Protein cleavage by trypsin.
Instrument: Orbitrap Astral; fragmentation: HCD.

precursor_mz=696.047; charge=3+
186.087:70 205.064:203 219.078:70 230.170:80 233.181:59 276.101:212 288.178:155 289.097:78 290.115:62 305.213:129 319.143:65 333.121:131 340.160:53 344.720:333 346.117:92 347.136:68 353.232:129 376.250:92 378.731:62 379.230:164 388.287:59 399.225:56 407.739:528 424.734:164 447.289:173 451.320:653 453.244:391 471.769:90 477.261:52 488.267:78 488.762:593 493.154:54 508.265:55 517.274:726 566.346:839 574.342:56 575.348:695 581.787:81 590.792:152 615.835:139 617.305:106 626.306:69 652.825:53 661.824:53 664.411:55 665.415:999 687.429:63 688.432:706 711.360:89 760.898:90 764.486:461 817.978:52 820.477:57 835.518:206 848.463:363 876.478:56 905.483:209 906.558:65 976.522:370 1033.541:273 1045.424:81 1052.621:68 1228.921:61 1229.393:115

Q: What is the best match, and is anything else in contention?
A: (+304.21)-AAQLC(+57.02)GAGM(+15.99)AAVVDK(+304.21), probability 99%

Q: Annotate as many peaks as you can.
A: {"186.087": "int(GAG)", "205.064": "int(GM(+15.99))", "219.078": "int(M(+15.99)A)", "276.101": "int(AGM(+15.99))", "289.097": "int(C(+57.02)GA)", "290.115": "int(M(+15.99)AA)", "305.213": "cleaved tag", "333.121": "int(GAGM(+15.99))", "346.117": "int(C(+57.02)GAG)", "347.136": "int(AGM(+15.99)A)", "376.250": "b1", "447.289": "b2", "451.320": "y1", "566.346": "y2", "575.348": "b3", "665.415": "y3", "688.432": "b4", "764.486": "y4", "835.518": "y5", "848.463": "b5", "905.483": "b6", "906.558": "y6", "976.522": "b7", "1033.541": "b8"}

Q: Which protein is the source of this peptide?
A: Hexokinase-1 (HK1, P19367), residues 830 to 844.